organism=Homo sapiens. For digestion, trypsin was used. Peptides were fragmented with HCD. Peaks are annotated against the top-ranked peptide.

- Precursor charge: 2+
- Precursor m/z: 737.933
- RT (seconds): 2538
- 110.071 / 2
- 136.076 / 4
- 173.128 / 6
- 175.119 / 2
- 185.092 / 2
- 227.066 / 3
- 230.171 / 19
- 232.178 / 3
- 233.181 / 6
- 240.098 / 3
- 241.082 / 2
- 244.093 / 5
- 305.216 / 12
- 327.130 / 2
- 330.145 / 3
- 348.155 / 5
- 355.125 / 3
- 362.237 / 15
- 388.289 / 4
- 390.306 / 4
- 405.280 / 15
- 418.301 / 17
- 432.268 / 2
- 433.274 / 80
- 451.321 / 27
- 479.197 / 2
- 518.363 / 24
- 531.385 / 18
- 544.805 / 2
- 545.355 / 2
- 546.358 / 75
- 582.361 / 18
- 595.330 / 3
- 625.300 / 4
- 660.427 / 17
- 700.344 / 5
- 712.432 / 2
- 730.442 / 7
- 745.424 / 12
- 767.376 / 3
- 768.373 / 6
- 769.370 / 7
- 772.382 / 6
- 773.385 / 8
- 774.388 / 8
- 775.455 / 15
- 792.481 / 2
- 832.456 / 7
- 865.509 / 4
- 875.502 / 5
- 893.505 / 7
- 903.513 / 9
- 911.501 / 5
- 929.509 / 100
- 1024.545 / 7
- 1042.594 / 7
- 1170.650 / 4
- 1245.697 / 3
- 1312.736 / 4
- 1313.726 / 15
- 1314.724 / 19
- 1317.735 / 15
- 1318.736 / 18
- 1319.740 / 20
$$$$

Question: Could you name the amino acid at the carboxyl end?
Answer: It is lysine (K).

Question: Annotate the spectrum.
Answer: 451.321 y1, 582.361 y2, 745.424 y3, 832.456 y4, 929.509 y5, 1042.594 y6, 362.237 b1, 433.274 b2, 546.358 b3, 730.442 b5, 893.505 b6, 1024.545 b7, 911.501 y5-H2O, 712.432 b5-H2O, 875.502 b6-H2O, 405.280 a2, 518.363 a3, 865.509 a6, 185.092 internal PS, 330.145 internal PSY-H2O, 348.155 internal PSY, 479.197 internal PSYM, 136.076 imm(Y), 305.216 whole tag

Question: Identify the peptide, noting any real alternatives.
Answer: [+304.2071]-GAIPSYMK[+304.2071] [very high]